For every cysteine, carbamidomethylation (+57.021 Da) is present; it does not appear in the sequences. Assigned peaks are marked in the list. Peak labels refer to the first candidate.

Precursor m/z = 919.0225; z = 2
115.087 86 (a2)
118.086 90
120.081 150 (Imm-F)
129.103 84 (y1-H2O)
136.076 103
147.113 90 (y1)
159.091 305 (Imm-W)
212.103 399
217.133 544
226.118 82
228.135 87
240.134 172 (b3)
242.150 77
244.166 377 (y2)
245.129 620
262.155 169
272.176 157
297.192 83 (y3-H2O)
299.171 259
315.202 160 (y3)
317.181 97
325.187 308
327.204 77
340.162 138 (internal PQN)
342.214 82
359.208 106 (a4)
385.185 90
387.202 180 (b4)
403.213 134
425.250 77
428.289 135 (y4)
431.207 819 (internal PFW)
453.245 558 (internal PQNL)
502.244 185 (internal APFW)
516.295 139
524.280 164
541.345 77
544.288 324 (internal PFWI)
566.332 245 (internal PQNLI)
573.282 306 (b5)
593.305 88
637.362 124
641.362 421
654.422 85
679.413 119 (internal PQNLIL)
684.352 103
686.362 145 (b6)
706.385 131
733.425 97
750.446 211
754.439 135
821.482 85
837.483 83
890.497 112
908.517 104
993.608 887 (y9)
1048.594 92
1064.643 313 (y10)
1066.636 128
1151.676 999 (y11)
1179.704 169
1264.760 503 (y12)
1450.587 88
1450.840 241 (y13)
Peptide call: AAPFWISAPQNLILAPK
Assignment confidence: 99%
Modified residues: none | Cleavages seen: 10 of 16 | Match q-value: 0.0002 | Organism: Danio rerio | Residues the ladder does not order: A1-P3, P9-I13

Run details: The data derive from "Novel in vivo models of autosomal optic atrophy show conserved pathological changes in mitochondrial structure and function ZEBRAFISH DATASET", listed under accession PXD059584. The sample under study is from Danio rerio. Recorded for this sample: material: larval heads. The peptides come from proteins digested with trypsin. The experiment used Q Exactive as its mass spectrometer. Processing: isotope clusters collapsed and converted to charge 1; other peaks left as measured.